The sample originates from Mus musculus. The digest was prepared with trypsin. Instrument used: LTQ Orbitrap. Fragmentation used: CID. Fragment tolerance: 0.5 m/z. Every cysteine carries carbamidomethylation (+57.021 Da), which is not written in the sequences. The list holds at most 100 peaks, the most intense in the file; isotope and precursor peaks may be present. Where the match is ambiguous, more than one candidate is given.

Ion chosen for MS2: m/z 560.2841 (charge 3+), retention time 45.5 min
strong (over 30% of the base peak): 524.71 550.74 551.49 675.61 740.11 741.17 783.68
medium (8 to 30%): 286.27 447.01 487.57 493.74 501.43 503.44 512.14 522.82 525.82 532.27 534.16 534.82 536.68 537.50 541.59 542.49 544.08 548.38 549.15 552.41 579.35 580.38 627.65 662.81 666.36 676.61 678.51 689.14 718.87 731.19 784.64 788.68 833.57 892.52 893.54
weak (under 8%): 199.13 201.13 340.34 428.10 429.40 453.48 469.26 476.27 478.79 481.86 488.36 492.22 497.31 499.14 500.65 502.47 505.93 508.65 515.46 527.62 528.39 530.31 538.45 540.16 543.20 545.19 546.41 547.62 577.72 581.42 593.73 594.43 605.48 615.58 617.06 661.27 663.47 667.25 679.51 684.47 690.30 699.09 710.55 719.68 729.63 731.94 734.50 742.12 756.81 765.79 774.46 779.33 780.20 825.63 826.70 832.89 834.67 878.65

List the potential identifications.
LSEYSHHFVSAFVR, very strong

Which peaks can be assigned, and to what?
{"740.11": "y12^2+", "783.68": "y13^2+", "550.74": "b9^2+ or y9^2+", "675.61": "y11^2+", "579.35": "y5", "522.82": "y13^3+", "501.43": "b8^2+", "493.74": "y12^3+", "678.51": "y6", "201.13": "b2"}

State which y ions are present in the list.
y5, y6, y11, y12 and y13.

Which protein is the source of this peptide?
Plexin-B1 (Plxnb1, Q8CJH3), residues 211 to 224.

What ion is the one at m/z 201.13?
The signal at m/z 201.13 is annotated b2: the first 2 residues (LS), charge 1+.

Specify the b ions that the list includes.
b2 and b8.